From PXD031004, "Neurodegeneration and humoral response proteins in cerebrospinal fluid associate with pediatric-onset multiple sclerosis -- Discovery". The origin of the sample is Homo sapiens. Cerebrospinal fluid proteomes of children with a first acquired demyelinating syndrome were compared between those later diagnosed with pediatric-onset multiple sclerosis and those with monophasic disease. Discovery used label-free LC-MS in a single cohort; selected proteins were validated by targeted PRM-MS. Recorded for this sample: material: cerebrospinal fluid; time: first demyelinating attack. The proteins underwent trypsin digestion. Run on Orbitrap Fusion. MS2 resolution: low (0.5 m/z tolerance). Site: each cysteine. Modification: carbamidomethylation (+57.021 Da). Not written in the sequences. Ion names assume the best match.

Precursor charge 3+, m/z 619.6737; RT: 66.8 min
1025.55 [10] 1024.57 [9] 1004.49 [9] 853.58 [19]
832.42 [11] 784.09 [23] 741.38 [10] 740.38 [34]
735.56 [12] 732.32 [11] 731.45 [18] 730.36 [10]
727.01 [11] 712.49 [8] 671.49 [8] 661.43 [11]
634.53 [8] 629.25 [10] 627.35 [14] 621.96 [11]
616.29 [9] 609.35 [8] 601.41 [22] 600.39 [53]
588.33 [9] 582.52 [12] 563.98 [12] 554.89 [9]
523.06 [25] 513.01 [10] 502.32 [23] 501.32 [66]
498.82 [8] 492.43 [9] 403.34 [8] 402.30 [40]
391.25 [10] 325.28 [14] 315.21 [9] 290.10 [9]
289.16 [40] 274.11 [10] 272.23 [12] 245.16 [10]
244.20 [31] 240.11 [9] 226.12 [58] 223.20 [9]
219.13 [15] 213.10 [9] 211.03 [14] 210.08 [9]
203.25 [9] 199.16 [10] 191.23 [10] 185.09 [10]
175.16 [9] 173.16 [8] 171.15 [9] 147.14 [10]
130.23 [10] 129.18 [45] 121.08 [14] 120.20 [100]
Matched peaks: 175.16 [y1+ +R]; 289.16 [y3+ +GG]; 402.30 [y4+ +L]; 501.32 [y5+ +V]; 600.39 [y6+ +V]; 731.45 [y7+ +M]; 832.42 [y8+ +T]; 1004.49 [y10+ +GD]; 730.36 [y15++]; 627.35 [b6+]; 740.38 [b7+ +L]; 853.58 [b8+ +L]; 1025.55 [b10+ +GD]; 563.98 [b11++ +T]; 629.25 [b12++ +M]; 609.35 [b6-H2O+]; 554.89 [b11-H2O++]; 120.20 [F immonium]; 403.34 [y4+ isotope]; 502.32 [y5+ isotope]; 601.41 [y6+ isotope]; 741.38 [b7+ isotope]
Match: LFHASALLGDTMVVLGGR - firm
PTMs: none; Theoretical neutral mass: 1855.9978 Da; Explained intensity: 49%; Backbone bonds with an ion: 11 of 17; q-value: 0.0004; Protein: Multiple epidermal growth factor-like domains protein 8 (MEGF8, Q7Z7M0); Observed mass: 1855.999 Da; Residues the ladder does not order: L1-H3, A4-A6, G9-D10